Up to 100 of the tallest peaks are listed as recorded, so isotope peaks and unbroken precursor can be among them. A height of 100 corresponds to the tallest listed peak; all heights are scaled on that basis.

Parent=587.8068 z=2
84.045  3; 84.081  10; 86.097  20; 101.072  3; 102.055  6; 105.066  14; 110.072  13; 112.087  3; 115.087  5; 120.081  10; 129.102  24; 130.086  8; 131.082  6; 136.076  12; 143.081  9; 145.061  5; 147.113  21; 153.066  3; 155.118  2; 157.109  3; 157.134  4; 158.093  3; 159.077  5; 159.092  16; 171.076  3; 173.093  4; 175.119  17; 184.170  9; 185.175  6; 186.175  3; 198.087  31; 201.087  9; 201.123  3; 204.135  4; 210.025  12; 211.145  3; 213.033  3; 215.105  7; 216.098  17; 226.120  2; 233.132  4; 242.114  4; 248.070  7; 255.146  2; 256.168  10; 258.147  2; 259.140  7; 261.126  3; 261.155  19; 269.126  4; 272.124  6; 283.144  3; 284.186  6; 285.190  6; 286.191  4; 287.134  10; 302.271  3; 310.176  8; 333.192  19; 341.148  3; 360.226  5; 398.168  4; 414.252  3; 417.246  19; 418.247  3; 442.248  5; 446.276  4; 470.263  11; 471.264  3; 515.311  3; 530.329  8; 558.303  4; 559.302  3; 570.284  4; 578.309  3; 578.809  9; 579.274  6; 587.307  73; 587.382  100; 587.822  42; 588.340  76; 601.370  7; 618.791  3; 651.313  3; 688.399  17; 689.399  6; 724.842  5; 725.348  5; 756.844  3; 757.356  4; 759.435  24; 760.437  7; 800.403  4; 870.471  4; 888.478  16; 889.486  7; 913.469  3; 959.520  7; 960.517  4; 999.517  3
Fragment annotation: 147.113 y1; 204.135 y2; 261.155 y3; 360.226 y4; 417.246 y5; 530.329 y6; 601.370 y7; 688.399 y8; 759.435 y9; 888.478 y10; 959.520 y11; 145.061 b2; 216.098 b3; 287.134 b4; 129.102 y1-H2O; 130.086 y1-NH3; 870.471 y10-H2O; 198.087 b3-H2O; 269.126 b4-H2O; 398.168 b5-H2O; 259.140 a4; 272.124 int. AAE; 84.045 E-H2O immonium; 84.081 K-NH3 immonium; 86.097 L/I immonium; 102.055 E immonium; 418.247 y5+i; 689.399 y8+i; 760.437 y9+i; 889.486 y10+i; 960.517 y11+i
Ranked matches: {"GSAAEASAIGVGGK": "firm"}
Modified residues: none | Molecular formula: C48H83N15O19 | Theoretical neutral mass: 1173.5990 Da | Error: +0.1 ppm | Share of listed intensity explained: 34% | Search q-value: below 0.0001 | Taxon: Ectocarpus siliculosus | Neutral mass: 1173.599 Da | Order taken from the database: G1-S2

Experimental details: The sample under study is from Ectocarpus siliculosus. Sample conditions: strain: Ec32; material: histones from isolated nuclei; extract: acid-extracted histones, SDS-PAGE gel band, protease digest. Digestion protease: trypsin. Peptides were fragmented with HCD and the spectra were recorded on Q Exactive HF-X.